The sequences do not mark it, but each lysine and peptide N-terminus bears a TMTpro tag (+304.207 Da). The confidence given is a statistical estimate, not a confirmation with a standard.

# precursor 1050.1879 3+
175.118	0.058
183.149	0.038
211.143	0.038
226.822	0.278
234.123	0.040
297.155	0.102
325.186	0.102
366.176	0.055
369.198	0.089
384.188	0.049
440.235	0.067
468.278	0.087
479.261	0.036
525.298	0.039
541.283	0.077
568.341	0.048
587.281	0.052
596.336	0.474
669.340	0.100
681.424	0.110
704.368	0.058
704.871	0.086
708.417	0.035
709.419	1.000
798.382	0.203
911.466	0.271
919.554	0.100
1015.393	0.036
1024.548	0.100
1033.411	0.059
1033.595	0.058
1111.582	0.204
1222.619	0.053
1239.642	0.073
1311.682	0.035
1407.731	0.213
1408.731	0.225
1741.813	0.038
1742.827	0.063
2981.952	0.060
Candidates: {"YGAIPINFDEDSDPAQSIIEQTAGHR": "confident, 99%"}
Mods: only the fixed ones; Theoretical neutral mass: 3147.5434 Da; Error: -0.5 ppm; Matched intensity: 87%; Precursor neutral mass: 3147.542 Da; Order not shown by the fragments: P5-I6, F8-D13, P14-A15, G24-H25
Annotation: y1 = 175.118 | int(IP-CO) = 183.149 | int(IP) = 211.143 | int(PAQ) = 297.155 | int(PIN) = 325.186 | y3 = 369.198 | int(PAQS) = 384.188 | y4 = 440.235 | b1 = 468.278 | b2 = 525.298 | y5 = 541.283 | a3 = 568.341 | int(PINFD) = 587.281 | b3 = 596.336 | y6 = 669.340 | a4 = 681.424 | y13++ = 704.368 | y13++ isotope = 704.871 | b4 = 709.419 | y7 = 798.382 | y8 = 911.466 | b6 = 919.554 | y9 = 1024.548 | b7 = 1033.595 | y10 = 1111.582 | y11-NH3 = 1222.619 | y11 = 1239.642 | y13 = 1407.731 | y13 isotope = 1408.731 | b13 = 1741.813 | b13 isotope = 1742.827

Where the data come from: Proteins were proteolysed with trypsin. Spectra were acquired on Orbitrap Fusion Lumos.